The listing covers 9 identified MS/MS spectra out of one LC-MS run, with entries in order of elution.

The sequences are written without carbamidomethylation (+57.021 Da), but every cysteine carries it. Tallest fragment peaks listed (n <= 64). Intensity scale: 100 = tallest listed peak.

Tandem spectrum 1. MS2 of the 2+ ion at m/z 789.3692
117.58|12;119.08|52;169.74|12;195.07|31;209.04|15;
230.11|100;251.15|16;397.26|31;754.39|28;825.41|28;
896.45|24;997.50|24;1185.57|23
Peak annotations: 397.26 [y3] | 754.39 [y7] | 825.41 [y8] | 896.45 [y9] | 997.50 [y10] | 1185.57 [y12] | 230.11 [b2] | 251.15 [int(HL)]
Match: TQYGMTAAGGQDHLK
Match probability: 99%
Elemental formula: C66H104N20O23S
Share of listed intensity explained: 69%
Backbone bonds with an ion: 7 of 14

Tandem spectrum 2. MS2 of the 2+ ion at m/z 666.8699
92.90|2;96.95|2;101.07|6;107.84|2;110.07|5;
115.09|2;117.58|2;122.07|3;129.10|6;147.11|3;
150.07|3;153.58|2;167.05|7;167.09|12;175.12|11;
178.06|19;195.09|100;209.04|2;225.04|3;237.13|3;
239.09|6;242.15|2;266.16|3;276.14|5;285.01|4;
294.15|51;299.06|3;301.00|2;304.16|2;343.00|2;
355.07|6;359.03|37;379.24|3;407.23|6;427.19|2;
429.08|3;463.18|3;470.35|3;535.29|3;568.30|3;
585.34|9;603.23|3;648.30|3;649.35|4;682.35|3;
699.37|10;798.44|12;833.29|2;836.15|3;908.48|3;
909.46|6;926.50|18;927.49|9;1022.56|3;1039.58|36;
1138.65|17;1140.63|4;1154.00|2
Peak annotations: 175.12 [y1] | 304.16 [y2] | 585.34 [y5] | 699.37 [y6] | 798.44 [y7] | 926.50 [y8] | 1039.58 [y9] | 1138.65 [y10] | 195.09 [b2] | 294.15 [b3] | 407.23 [b4] | 535.29 [b5] | 568.30 [y5-NH3] | 682.35 [y6-NH3] | 908.48 [y8-H2O] | 1022.56 [y9-NH3] | 276.14 [b3-H2O] | 167.09 [a2] | 266.16 [a3] | 379.24 [a4] | 237.13 [int(HV)] | 242.15 [int(LQ)] | 101.07 [immonium Q] | 110.07 [immonium H]
Match: GHVLQVNPALER
Match probability: 99%
Elemental formula: C58H97N19O17
Share of listed intensity explained: 66%
Backbone bonds with an ion: 8 of 11

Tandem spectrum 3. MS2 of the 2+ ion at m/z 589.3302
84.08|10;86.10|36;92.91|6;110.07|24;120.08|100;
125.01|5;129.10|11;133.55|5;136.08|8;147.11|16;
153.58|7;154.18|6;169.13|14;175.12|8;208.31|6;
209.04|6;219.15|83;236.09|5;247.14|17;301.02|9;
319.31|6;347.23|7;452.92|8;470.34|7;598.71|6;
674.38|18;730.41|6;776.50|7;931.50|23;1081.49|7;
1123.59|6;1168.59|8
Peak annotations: 147.11 [y1] | 347.23 [y3] | 674.38 [y7] | 931.50 [y10] | 247.14 [b2] | 129.10 [y1-H2O] | 219.15 [a2] | 84.08 [immonium K-NH3] | 86.10 [immonium L/I] | 120.08 [immonium F]
Match: FVGSIGQAASLK
Match probability: 90%
Elemental formula: C53H88N14O16
Share of listed intensity explained: 65%
Backbone bonds with an ion: 4 of 11

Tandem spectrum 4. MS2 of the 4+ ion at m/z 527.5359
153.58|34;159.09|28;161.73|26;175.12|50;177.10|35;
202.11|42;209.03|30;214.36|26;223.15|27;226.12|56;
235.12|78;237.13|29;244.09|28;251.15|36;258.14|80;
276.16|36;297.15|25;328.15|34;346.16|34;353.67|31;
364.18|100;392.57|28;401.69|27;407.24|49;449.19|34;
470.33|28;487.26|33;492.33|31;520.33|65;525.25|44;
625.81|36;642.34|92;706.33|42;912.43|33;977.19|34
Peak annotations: 276.16 [y2] | 912.43 [y8] | 525.25 [y9++] | 251.15 [b2] | 407.24 [b4] | 520.33 [b5] | 258.14 [y2-H2O] | 223.15 [a2] | 492.33 [a5]
Match: HLVGLPQLTVHHVDVADEK
Match probability: 90%
Elemental formula: C94H151N27O28
Share of listed intensity explained: 28%
Backbone bonds with an ion: 6 of 18

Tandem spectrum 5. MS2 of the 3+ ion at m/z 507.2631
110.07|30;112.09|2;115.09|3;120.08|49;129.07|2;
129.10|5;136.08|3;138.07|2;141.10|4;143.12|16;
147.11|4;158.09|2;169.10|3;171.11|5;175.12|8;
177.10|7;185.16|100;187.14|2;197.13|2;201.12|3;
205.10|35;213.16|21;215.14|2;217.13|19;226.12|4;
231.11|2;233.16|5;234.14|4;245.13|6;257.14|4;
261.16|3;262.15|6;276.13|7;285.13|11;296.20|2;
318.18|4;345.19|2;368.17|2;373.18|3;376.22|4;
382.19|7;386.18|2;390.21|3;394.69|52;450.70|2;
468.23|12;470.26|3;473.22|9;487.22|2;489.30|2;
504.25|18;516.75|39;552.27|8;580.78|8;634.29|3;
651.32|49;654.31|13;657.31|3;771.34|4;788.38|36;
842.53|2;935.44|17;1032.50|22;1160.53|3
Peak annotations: 175.12 [y1] | 262.15 [y2] | 390.21 [y3] | 504.25 [y4] | 651.32 [y5] | 788.38 [y6] | 394.69 [y6++] | 935.44 [y7] | 468.23 [y7++] | 1032.50 [y8] | 516.75 [y8++] | 552.27 [y9++] | 580.78 [y10++] | 654.31 [y11++] | 213.16 [b2] | 158.09 [y1-NH3] | 245.13 [y2-NH3] | 373.18 [y3-NH3] | 487.22 [y4-NH3] | 634.29 [y5-NH3] | 771.34 [y6-NH3] | 386.18 [y6-NH3++] | 185.16 [a2] | 129.07 [int(GA)] | 141.10 [int(AP-CO)] | 169.10 [int(AP)] | 177.10 [int(FG-CO)] | 205.10 [int(FG)] | 226.12 [int(GAP)] | 233.16 [int(IF-CO)] | 257.14 [int(FH-CO)] | 261.16 [int(IF)] | 276.13 [int(FGA)] | 285.13 [int(FH)] | 318.18 [int(IFG)] | 382.19 [int(PFH)] | 110.07 [immonium H] | 112.09 [immonium R-NH3] | 120.08 [immonium F]
Match: VIFGAPFHFNQSR
Match probability: 99%
Elemental formula: C72H102N20O17
Share of listed intensity explained: 85%
Backbone bonds with an ion: 11 of 12

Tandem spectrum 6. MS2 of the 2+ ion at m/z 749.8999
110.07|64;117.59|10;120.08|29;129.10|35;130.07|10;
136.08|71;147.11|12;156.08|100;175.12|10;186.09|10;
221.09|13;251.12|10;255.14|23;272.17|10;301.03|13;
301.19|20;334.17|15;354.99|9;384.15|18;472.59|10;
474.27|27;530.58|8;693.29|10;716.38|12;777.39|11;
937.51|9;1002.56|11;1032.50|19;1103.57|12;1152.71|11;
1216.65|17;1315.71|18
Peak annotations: 147.11 [y1] | 474.27 [y4] | 1002.56 [y9] | 221.09 [b2] | 384.15 [b3] | 129.10 [y1-H2O] | 334.17 [int(GYL)] | 136.08 [immonium Y]
Match: YGYLLLSSQPMVK
Match probability: 90%
Elemental formula: C70H111N15O19S
Share of listed intensity explained: 31%
Backbone bonds with an ion: 5 of 12

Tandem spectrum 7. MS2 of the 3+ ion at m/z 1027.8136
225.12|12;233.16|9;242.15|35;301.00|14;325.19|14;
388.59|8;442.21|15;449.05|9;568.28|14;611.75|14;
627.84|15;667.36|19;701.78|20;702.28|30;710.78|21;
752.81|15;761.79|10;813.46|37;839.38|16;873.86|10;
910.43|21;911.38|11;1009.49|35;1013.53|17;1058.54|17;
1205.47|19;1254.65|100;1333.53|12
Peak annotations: 813.46 [y7] | 1058.54 [y9] | 1254.65 [y11] | 627.84 [y11++] | 242.15 [b2] | 911.38 [b7] | 1205.47 [b9] | 1333.53 [b10] | 710.78 [b11++] | 225.12 [b2-NH3] | 701.78 [b11-H2O++] | 702.28 [b11-NH3++] | 442.21 [int(PVMN)] | 568.28 [int(PHYAV)] | 667.36 [int(PHYAVV)]
Match: LQCDQHEFM[Oxidation]QSFFLPVMNPHYAVVK
Match probability: 90%
Elemental formula: C140H205N35O38S3
Share of listed intensity explained: 66%
Backbone bonds with an ion: 8 of 24

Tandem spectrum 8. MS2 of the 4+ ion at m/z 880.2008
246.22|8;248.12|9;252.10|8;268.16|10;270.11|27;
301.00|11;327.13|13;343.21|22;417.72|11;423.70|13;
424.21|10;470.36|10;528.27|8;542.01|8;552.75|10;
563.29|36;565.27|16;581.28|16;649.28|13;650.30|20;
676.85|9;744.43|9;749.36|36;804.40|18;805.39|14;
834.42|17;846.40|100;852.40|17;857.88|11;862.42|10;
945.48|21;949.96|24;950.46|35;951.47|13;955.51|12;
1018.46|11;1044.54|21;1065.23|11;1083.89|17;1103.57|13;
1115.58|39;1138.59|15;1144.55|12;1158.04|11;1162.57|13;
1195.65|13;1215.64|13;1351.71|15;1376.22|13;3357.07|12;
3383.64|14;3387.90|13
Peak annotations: 563.29 [y5] | 749.36 [y7] | 846.40 [y8] | 423.70 [y8++] | 945.48 [y9] | 1044.54 [y10] | 1115.58 [y11] | 1351.71 [y13] | 1138.59 [y21++] | 1376.22 [y25++] | 270.11 [b3] | 327.13 [b4] | 565.27 [b11++] | 252.10 [b3-H2O] | 268.16 [int(GPI)]
Match: GPDGPIETPHQLAQYLLQHAHVAVVPGEPFGSR
Match probability: 90%
Elemental formula: C159H241N45O46
Share of listed intensity explained: 43%
Backbone bonds with an ion: 12 of 32

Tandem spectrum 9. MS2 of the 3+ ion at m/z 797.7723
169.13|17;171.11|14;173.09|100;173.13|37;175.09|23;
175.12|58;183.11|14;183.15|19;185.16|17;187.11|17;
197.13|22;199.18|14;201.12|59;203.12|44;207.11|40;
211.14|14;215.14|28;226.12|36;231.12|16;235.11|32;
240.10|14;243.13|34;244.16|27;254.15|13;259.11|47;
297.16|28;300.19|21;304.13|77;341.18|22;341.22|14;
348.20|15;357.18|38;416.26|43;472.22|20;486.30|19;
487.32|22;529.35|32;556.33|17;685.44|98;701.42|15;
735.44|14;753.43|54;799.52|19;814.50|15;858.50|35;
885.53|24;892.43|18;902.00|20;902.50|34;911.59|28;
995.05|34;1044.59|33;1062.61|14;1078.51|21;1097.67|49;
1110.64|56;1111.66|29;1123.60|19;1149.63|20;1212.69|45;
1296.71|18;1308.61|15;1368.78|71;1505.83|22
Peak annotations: 175.12 [y1] | 416.26 [y4] | 529.35 [y5] | 685.44 [y7] | 911.59 [y9] | 1097.67 [y11] | 1212.69 [y12] | 1368.78 [y14] | 1505.83 [y15] | 753.43 [y15++] | 858.50 [y17++] | 902.00 [y18++] | 995.05 [y20++] | 1044.59 [y21++] | 173.09 [b2] | 304.13 [b3] | 472.22 [b5-H2O] | 171.11 [int(LG)] | 183.15 [int(PL-CO)] | 187.11 [int(VS)] | 203.12 [int(MV-CO)] | 211.14 [int(PL)] | 215.14 [int(EI-CO)] | 231.12 [int(MV)] | 243.13 [int(EI)] | 348.20 [int(PLH)] | 902.50 [y18++ 13C]
Match: TAMVSVSPLHGVDGEILGVLGIAR
Match probability: 99%
Elemental formula: C105H179N29O32S
Share of listed intensity explained: 54%
Backbone bonds with an ion: 14 of 23

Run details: Source species: Nitrospira moscoviensis. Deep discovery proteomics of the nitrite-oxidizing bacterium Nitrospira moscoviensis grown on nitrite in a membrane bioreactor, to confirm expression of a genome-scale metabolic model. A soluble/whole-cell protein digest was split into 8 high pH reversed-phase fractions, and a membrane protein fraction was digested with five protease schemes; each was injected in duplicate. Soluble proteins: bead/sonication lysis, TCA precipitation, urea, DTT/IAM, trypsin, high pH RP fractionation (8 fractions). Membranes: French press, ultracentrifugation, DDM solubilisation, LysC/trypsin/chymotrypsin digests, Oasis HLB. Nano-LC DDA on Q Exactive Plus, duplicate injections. Protease: trypsin.